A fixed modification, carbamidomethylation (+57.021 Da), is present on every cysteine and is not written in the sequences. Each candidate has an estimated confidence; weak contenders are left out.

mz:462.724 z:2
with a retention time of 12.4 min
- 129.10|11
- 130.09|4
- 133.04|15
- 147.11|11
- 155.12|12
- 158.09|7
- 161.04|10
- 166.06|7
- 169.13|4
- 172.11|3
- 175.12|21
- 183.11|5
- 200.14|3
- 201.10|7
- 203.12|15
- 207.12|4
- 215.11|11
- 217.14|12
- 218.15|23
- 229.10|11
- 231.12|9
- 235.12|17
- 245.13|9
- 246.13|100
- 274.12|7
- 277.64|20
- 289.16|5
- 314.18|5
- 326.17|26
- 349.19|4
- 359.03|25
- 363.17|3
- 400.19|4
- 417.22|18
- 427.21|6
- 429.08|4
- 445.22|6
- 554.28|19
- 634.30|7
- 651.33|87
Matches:
1. CLPHQNR (prob. 99%)
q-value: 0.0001; Protein's organism: Mus musculus; Precursor neutral mass: 923.433 Da; Stretches of unproven order: C1-L2
Labelled peaks: 175.12 y1, 289.16 y2, 417.22 y3, 554.28 y4, 277.64 y4(2+), 651.33 y5, 326.17 y5(2+), 274.12 b2, 158.09 y1-NH3, 400.19 y3-NH3, 634.30 y5-NH3, 133.04 a1, 246.13 a2, 207.12 internal-PH-CO, 235.12 internal-PH, 363.17 internal-PHQ

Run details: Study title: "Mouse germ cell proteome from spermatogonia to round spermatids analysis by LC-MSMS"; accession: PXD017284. The biological source of the sample is Mus musculus. Experimental condition: material: male germ cells; fraction: fraction 2. The proteins had been digested by trypsin. Spectra from Q Exactive HF, fragmentation method HCD.